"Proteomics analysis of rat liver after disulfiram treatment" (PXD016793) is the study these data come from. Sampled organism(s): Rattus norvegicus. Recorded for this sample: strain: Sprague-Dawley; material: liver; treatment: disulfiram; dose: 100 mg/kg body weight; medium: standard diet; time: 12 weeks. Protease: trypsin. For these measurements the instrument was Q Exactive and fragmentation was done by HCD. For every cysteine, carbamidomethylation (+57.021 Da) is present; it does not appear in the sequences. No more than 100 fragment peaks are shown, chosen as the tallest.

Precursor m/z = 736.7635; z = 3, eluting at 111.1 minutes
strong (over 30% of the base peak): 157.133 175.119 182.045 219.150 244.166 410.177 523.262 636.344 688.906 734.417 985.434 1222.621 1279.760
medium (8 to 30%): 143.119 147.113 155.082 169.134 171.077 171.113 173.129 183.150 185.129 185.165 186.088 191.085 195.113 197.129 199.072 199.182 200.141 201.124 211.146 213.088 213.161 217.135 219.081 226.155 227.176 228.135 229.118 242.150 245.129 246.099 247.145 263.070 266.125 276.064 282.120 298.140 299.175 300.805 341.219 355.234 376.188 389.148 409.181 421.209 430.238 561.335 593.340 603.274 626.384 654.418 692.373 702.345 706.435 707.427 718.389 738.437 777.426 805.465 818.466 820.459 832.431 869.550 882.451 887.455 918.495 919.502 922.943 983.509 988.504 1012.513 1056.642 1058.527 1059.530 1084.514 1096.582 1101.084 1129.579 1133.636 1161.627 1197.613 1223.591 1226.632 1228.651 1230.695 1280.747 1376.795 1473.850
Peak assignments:
- 147.113: y1
- 226.155: y2-H2O
- 244.166: y2
- 282.120: b3
- 298.140: int(PEA)
- 355.234: int(QLL)
- 410.177: b4
- 421.209: int(PPPE)
- 523.262: b5
- 636.344: b6
- 654.418: y6
- 688.906: y13^2
- 718.389: b7-NH3
- 869.550: y8
- 1226.632: b12
- 1279.760: y12
- 1376.795: y13
- 1473.850: y14
Top candidate: GSHQLLVPPPEALSKPLSIPK
Est. probability: 0.99
PTMs: none | Chemical formula: C102H170N26O28 | Mass error: +0.4 ppm | Matched intensity: 26% | Protein match: Alanine--glyoxylate aminotransferase (Agxt, P09139) | Species: Rattus norvegicus | Precursor neutral mass: 2207.269 Da | Residues the ladder does not order: G1-H3, P10-A12, S14-K15, P16-I19